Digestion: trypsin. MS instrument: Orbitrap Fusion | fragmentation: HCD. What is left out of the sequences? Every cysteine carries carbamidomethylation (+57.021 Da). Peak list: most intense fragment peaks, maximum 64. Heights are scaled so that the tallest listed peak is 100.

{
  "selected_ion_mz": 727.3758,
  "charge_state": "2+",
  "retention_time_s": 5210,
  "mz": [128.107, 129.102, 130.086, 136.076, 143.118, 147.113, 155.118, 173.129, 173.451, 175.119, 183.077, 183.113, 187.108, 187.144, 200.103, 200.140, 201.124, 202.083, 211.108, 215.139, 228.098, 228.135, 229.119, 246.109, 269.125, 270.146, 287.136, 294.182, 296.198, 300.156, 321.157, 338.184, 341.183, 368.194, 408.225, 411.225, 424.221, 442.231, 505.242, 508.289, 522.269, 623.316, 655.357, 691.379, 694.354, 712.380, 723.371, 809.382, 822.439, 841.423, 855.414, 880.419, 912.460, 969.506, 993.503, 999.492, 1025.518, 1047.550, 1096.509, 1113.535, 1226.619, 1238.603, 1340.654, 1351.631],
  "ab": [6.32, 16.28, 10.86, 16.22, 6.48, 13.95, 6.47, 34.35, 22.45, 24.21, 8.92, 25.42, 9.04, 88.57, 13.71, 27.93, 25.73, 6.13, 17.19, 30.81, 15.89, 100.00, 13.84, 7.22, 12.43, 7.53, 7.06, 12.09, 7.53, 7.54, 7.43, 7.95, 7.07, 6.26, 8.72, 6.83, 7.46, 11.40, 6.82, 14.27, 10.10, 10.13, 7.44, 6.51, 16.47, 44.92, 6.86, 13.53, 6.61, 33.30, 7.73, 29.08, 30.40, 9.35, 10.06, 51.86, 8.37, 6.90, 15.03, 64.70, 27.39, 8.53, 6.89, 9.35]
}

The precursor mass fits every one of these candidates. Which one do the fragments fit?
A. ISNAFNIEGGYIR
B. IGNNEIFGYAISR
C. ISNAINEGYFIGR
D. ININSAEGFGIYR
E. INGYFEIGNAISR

Option D. Ion matches (b and y): 5 for A, 2 for B, 6 for C, 12 for D and 4 for E.

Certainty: 99%
Fragment assignments:
| m/z | ion |
|---|---|
| 175.12 | y1 |
| 338.18 | y2 |
| 508.29 | y4 |
| 655.36 | y5 |
| 712.38 | y6 |
| 841.42 | y7 |
| 912.46 | y8 |
| 999.49 | y9 |
| 1113.54 | y10 |
| 1226.62 | y11 |
| 1340.65 | y12 |
| 228.14 | b2 |
| 321.16 | y2-NH3 |
| 1096.51 | y10-NH3 |
| 211.11 | b2-NH3 |
| 200.14 | a2 |
| 202.08 | int(NS) |
| 136.08 | imm Y |